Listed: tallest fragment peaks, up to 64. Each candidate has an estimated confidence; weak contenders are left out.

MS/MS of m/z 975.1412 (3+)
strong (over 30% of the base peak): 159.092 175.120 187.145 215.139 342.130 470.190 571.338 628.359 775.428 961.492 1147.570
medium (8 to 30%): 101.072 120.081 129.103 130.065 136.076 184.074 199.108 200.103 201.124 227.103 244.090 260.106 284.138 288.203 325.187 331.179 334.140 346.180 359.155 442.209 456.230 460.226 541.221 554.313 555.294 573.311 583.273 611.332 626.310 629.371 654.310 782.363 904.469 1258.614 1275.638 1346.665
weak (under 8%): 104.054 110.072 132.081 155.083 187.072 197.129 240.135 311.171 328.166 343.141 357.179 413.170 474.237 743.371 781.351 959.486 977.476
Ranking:
1) TIMAGVTSYAPEDQLAQWGEFGPWLR, 99%
PTMs: none
Formula: C134H195N33O39S
Share of listed intensity explained: 83%
Bonds covered: 14 of 25
From protein: Phosphoribosylformylglycinamidine synthase (NCU08685, Q7S8V0)
Precursor neutral mass: 2922.402 Da
Marked peaks: 101.072 is imm. Q, 104.054 is imm. M, 120.081 is imm. F, 136.076 is imm. Y, 155.083 is int. GP, 159.092 is imm. W, 175.120 is y1, 187.072 is int. GE, 187.145 is a2, 197.129 is b2-H2O, 199.108 is int. PE-CO, 200.103 is int. AQ, 201.124 is int. VT, 215.139 is b2, 227.103 is int. PE, 260.106 is int. MAG, 284.138 is int. PW, 288.203 is y2, 328.166 is b3-H2O, 334.140 is int. GEF, 342.130 is int. PED, 346.180 is b3, 357.179 is int. DQL, 413.170 is int. APED, 456.230 is b5-H2O, 470.190 is int. PEDQ, 474.237 is b5, 554.313 is y4-NH3, 555.294 is b6-H2O, 571.338 is y4, 573.311 is b6, 583.273 is int. PEDQL, 611.332 is y5-NH3, 628.359 is y5, 654.310 is int. PEDQLA, 743.371 is b8-H2O, 775.428 is y6, 904.469 is y7, 961.492 is y8, 977.476 is b10-H2O, 1147.570 is y9, 1258.614 is y10-NH3, 1275.638 is y10, 1346.665 is y11

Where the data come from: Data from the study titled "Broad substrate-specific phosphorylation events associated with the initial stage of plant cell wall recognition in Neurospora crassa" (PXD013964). Sample origin: Neurospora crassa. Sample conditions: strain: FGSC 2489; genotype: wild type; medium: Vogel's salts, pre-grown on 2% sucrose; treatment: cellobiose; dose: 0.5%; time: 2 minute. Proteolysis: trypsin. Mass spectrometer: Q Exactive.